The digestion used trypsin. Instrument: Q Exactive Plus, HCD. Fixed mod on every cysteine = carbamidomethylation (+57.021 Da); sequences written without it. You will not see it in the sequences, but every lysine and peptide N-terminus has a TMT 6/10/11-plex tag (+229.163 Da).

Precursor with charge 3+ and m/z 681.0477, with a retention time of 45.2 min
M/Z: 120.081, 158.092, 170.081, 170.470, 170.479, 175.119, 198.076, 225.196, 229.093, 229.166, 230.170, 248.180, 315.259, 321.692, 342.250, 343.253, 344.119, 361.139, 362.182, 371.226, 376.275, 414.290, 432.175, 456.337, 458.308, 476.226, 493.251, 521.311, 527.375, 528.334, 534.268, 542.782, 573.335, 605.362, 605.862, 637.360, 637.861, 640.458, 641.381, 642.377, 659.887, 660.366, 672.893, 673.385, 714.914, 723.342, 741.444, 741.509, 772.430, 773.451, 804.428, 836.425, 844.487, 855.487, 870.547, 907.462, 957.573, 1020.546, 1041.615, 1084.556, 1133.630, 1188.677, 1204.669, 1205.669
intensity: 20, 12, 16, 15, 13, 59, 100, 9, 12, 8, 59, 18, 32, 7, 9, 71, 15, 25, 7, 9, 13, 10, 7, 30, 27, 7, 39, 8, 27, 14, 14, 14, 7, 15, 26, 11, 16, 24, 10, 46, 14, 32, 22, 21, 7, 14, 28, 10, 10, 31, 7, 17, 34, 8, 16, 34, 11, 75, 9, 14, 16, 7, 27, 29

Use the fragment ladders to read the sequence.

The precursor at m/z 681.0477, charge 3+, has a neutral mass of 2040.121 Da.

y ladder, starting at 19.018 for water plus a proton, read from the C-terminus:
y1 175.119: +156.101 = R
y 458.308: +283.189 = a stretch that the mass alone does not identify
y 573.335: +115.027 = D
y 660.366: +87.031 = S
y 773.451: +113.085 = L/I
y 844.487: +71.036 = A
y 957.573: +113.086 = L/I
Step from the last y ion to MH+: 1083.56 = a stretch that the mass alone does not identify

b ladder, read from the N-terminal end, beginning with a proton (1.007):
b1 343.253: +342.246 = L/I with the terminal +229.16
b2 414.290: +71.037 = A
b3 528.334: +114.044 = N
b4 642.377: +114.043 = N
b5 741.444: +99.067 = V
b6 855.487: +114.043 = N
b8 1084.556: +229.069 = a gap (could be D + N, in either order)

That gives LANNVN<gap 229.069>LALSD<gap 283.189>R; these steps do not settle the rest. L is written for L/I.

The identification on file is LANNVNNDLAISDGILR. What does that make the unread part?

The gap of 229.069 is ND, calculated 229.070.
The gap of 283.189 is GIL, calculated 283.190.
Its calculated mass is 2040.117 Da, and the precursor gives 2040.121.

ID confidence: 99%
Ion assignments: y1-NH3 (158.092) | y1 (175.119) | tag ion (230.170) | a1 (315.259) | b1 (343.253) | int. NND (344.119) | b2 (414.290) | y4 (458.308) | b3 (528.334) | y5 (573.335) | b4 (642.377) | y6 (660.366) | b5 (741.444) | y7 (773.451) | y8 (844.487) | b6 (855.487) | y9 (957.573) | b8 (1084.556)
Looks chimeric with: ILAITENGFR/2 at m/z 681.90, with b2 (456.337) | y4 (493.251) | b3 (527.375) | b4 (640.458) | y6 (723.342) | b5 (741.509) | y7 (836.425) | b6 (870.547) | y8 (907.462) | y9 (1020.546) | b8 (1041.615) | b9 (1188.677)